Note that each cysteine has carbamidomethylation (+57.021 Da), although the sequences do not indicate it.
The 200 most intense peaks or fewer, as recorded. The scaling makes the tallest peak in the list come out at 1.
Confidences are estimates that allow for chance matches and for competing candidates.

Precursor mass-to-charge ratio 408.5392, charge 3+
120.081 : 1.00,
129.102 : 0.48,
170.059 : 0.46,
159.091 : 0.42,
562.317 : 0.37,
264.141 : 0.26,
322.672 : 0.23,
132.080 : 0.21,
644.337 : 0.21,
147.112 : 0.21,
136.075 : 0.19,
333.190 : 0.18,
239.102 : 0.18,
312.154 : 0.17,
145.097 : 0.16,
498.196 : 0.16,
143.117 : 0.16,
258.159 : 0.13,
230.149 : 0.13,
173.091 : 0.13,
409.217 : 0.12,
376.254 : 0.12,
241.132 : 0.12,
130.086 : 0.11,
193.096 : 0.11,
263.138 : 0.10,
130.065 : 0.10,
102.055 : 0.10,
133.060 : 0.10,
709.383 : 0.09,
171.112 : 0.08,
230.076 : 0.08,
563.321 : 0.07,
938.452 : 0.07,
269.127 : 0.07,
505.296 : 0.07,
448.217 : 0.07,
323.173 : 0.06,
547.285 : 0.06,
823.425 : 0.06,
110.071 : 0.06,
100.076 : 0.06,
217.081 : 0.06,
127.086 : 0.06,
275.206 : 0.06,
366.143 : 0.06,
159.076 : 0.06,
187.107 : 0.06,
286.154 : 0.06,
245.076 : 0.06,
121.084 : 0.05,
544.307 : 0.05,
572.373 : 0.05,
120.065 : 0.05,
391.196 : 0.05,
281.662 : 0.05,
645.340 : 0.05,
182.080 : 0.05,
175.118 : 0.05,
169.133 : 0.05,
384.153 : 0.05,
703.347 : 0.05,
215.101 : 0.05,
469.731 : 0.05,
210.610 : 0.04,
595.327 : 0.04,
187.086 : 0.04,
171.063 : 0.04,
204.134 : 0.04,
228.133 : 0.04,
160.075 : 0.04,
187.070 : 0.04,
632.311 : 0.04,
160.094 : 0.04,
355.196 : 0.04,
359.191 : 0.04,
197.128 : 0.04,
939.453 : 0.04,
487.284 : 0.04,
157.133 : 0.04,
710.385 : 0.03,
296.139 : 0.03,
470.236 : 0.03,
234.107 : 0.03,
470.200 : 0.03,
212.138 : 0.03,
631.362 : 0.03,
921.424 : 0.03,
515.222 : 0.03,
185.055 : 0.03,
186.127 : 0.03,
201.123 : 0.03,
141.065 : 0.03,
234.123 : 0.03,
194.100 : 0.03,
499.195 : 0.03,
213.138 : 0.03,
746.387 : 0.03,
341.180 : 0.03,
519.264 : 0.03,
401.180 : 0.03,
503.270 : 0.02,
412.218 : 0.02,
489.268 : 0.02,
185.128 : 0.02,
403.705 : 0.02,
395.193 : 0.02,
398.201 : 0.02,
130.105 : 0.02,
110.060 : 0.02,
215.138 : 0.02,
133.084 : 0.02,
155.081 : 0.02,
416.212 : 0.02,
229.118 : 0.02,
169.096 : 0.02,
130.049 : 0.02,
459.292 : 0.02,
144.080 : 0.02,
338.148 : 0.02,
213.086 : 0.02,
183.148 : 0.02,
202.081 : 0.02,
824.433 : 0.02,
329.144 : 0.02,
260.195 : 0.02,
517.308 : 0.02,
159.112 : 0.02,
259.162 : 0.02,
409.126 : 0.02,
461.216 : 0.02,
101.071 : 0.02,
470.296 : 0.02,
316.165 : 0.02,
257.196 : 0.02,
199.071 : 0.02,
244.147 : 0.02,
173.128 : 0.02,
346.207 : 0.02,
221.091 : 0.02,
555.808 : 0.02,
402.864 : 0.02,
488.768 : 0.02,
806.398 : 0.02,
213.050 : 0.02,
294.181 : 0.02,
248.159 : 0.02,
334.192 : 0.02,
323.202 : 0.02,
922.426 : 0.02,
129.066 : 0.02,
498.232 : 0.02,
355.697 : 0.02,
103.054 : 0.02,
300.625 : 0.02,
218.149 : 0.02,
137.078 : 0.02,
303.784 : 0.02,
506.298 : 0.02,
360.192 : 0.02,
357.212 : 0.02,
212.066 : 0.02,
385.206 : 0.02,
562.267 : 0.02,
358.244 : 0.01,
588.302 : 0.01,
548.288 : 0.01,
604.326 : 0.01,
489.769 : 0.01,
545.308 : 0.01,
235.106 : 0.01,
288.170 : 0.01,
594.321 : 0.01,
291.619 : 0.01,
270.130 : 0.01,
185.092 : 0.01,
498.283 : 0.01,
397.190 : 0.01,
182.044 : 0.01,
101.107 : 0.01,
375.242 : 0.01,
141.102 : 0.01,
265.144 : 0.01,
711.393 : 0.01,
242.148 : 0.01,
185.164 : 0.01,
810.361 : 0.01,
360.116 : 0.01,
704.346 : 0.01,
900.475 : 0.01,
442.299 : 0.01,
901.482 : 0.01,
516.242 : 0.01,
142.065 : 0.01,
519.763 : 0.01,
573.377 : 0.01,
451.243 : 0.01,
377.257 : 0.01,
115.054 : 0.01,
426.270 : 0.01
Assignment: WVDNFGETKK
Estimated confidence: confident, 99%
Mods: none
Mass error: -2.0 ppm
Intensity explained: 40%
Bond coverage: 9 of 9
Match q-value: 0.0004
Measured neutral mass: 1222.596 Da
Peak annotations: {"101.107": "immonium K", "102.055": "immonium E", "120.081": "immonium F", "121.084": "immonium F isotope", "129.102": "y1-H2O", "130.086": "y1-NH3", "147.112": "y1", "159.091": "immonium W", "160.094": "immonium W isotope", "244.147": "y4-H2O^2+", "257.196": "y2-H2O", "258.159": "a2", "259.162": "a2 isotope", "275.206": "y2", "281.662": "y5^2+", "286.154": "b2", "329.144": "int VDN", "341.180": "int ETK-H2O", "355.196": "y6^2+", "355.697": "y6^2+ isotope", "358.244": "y3-H2O", "359.191": "int ETK", "360.192": "int ETK isotope", "376.254": "y3", "377.257": "y3 isotope", "401.180": "b3", "402.864": "parent-NH3^3+", "403.705": "y7-NH3^2+", "412.218": "y7^2+", "416.212": "int GETK", "461.216": "y8-NH3^2+", "469.731": "y8^2+", "470.236": "y8^2+ isotope", "487.284": "y4-H2O", "498.196": "b4-NH3", "499.195": "b4-NH3 isotope", "505.296": "y4", "506.298": "y4 isotope", "515.222": "b4", "519.264": "y9^2+", "519.763": "y9^2+ isotope", "544.307": "y5-H2O", "545.308": "y5-H2O isotope", "562.317": "y5", "563.321": "y5 isotope", "709.383": "y6", "710.385": "y6 isotope", "711.393": "y6 2nd isotope", "806.398": "y7-NH3", "823.425": "y7", "824.433": "y7 isotope", "921.424": "y8-NH3", "922.426": "y8-NH3 isotope", "938.452": "y8", "939.453": "y8 isotope"}

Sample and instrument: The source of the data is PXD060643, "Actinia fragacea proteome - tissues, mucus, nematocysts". Taxonomy: Actinia fragacea. The proteins had been digested by trypsin. Recorded with HCD fragmentation (instrument: Q Exactive HF).